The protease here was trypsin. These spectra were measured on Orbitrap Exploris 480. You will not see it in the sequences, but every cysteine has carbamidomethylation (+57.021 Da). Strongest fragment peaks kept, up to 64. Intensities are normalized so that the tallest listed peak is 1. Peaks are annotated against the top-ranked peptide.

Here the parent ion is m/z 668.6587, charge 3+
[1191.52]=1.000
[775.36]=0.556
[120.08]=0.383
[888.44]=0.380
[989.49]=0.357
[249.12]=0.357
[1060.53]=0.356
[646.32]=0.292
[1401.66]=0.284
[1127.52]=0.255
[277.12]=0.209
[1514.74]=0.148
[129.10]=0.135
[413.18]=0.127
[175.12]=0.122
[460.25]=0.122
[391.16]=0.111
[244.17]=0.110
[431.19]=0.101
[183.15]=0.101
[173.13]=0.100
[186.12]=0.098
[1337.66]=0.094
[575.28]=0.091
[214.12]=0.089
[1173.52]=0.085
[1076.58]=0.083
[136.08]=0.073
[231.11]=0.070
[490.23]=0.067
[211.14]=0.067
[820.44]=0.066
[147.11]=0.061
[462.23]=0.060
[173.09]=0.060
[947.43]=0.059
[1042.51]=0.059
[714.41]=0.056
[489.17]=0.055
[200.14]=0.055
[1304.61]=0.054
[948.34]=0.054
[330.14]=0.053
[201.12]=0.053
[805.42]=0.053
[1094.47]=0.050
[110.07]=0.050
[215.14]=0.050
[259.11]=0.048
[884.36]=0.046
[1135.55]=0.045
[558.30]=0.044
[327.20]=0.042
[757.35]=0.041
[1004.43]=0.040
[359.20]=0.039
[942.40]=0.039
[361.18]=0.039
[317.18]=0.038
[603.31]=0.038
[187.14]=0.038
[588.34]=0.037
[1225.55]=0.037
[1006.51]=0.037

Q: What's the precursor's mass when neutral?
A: Multiplying (m/z − 1.00728) by 3 gives a neutral mass of 2002.954 Da.

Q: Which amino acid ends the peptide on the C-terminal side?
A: That is lysine (K).

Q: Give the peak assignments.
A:
120.08  immonium F
129.10  y1-18
147.11  y1
244.17  y2
249.12  a2
259.11  b2-18
277.12  b2
327.20  internal NVL
391.16  b3
462.23  a4
489.17  internal PM(+15.99)ED
490.23  b4
588.34  y5
603.31  b5
947.43  y8
1094.47  y9
1127.52  y10-64
1173.52  y10-18
1191.52  y10
1304.61  y11
1337.66  y12-64
1401.66  y12
1514.74  y13

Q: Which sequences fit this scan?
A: FENVLPLPM(+15.99)EDDSEKPK, firm, 99%